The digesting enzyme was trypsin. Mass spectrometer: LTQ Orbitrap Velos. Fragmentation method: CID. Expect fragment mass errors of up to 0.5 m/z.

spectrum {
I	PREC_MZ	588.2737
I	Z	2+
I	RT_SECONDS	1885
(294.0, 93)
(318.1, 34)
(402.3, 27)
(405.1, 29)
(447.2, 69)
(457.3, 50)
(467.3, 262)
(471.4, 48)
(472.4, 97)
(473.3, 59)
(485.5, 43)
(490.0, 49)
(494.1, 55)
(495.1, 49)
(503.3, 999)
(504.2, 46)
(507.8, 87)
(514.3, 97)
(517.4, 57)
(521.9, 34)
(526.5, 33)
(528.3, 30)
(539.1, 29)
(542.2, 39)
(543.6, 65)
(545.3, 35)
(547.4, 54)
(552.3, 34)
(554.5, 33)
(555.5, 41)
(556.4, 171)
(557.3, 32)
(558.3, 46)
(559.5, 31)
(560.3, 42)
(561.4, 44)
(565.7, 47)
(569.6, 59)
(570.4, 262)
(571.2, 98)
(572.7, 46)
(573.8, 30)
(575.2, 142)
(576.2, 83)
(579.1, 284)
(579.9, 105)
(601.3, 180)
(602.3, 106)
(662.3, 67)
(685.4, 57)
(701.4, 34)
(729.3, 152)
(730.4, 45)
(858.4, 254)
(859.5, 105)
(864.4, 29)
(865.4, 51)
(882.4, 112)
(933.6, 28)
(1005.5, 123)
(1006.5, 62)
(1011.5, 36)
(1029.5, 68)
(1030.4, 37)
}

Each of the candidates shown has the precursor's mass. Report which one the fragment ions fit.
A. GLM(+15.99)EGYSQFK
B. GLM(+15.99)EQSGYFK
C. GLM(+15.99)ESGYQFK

B

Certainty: high
Peak identities: 294.0 is y2 +FK | 457.3 is y3 +Y | 514.3 is y4 +G | 601.3 is y5 +S | 729.3 is y6 +Q | 858.4 is y7 +E | 1005.5 is y8 +M(+15.99) | 503.3 is y8++ | 318.1 is b3 +GLM(+15.99) | 447.2 is b4 +E | 575.2 is b5 +Q | 662.3 is b6 +S | 882.4 is b8 +GY | 1029.5 is b9 +F | 558.3 is b5-NH3 | 701.4 is b7-H2O | 864.4 is b8-H2O | 865.4 is b8-NH3 | 730.4 is y6 M+1 | 859.5 is y7 M+1 | 1006.5 is y8 M+1 | 1030.4 is b9 M+1